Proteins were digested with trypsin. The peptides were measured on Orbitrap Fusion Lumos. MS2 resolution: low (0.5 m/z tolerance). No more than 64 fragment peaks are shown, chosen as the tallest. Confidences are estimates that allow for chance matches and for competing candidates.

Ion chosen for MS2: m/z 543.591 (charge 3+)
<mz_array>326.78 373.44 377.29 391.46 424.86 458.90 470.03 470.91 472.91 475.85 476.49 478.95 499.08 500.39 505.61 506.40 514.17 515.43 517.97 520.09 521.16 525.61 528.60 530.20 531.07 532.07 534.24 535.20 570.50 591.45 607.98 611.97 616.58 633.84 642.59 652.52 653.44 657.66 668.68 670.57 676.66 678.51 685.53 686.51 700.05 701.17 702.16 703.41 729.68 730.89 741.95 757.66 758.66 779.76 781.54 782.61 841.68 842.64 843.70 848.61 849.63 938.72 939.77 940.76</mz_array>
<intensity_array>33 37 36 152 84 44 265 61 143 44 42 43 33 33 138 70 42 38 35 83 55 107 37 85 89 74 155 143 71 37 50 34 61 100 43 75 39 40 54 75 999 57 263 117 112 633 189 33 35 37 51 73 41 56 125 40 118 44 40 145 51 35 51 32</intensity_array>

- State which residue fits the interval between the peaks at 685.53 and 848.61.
  The residue mass of tyrosine (Y) is 163.06, which matches the gap of 163.08.

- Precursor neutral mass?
  Take the m/z, subtract 1.00728, multiply what remains by 3, and you get 1627.751 Da.

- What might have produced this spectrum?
  1) APRPDDEYDYLFK (99%)

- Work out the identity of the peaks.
  391.46 = b7 2+, 424.86 = y6 2+, 472.91 = b8 2+, 530.20 = b9 2+, 570.50 = y4, 652.52 = b6, 653.44 = b6 isotope, 685.53 = y5, 686.51 = y5 isotope, 781.54 = b7, 782.61 = b7 isotope, 848.61 = y6, 849.63 = y6 isotope

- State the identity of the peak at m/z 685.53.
  The identity of the m/z 685.53 peak is y5: the last 5 residues (DYLFK), charge 1+.

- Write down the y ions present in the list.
  y4, y5 and y6.

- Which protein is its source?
  Rab family GTPase (Rab11;A2-1, D8RCP6), residues 2 to 14.